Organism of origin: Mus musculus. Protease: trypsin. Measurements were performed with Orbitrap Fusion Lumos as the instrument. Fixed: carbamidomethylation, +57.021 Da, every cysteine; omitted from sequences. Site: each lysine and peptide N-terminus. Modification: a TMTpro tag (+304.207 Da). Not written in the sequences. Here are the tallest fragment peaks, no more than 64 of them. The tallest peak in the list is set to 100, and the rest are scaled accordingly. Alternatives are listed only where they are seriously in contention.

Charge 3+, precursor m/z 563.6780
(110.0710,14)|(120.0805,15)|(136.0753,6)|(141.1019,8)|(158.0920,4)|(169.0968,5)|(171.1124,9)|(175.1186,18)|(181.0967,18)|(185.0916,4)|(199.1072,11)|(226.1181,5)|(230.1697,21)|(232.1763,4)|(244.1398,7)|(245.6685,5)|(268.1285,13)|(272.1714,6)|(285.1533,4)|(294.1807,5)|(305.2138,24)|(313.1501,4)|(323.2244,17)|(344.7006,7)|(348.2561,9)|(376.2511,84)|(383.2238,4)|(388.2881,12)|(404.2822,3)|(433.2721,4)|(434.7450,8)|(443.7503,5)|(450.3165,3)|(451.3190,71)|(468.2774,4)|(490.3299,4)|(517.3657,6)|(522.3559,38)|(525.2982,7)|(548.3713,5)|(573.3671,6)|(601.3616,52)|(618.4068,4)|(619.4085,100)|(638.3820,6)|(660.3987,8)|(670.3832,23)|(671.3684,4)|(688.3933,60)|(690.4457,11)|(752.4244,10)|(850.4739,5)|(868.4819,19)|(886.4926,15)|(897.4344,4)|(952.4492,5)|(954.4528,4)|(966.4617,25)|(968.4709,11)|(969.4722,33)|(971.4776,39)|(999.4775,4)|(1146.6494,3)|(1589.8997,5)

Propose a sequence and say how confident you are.
APQSPTLAPAK (0.99)

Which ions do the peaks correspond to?
141.10  internal AP-CO
169.10  internal AP
171.11  internal PT-CO
181.10  internal PT-H2O
185.09  internal SP
199.11  internal PT
226.12  internal PQ
305.21  cleaved tag
313.15  internal PQS
348.26  a1
376.25  b1
451.32  y1
522.36  y2
573.37  a3
601.36  b3
619.41  y3
660.40  a4
670.38  b4-H2O
671.37  b4-NH3
688.39  b4
690.45  y4
868.48  b6-H2O
886.49  b6

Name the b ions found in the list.
b1, b3, b4 and b6.

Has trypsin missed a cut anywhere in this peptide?
Missed cleavages: none.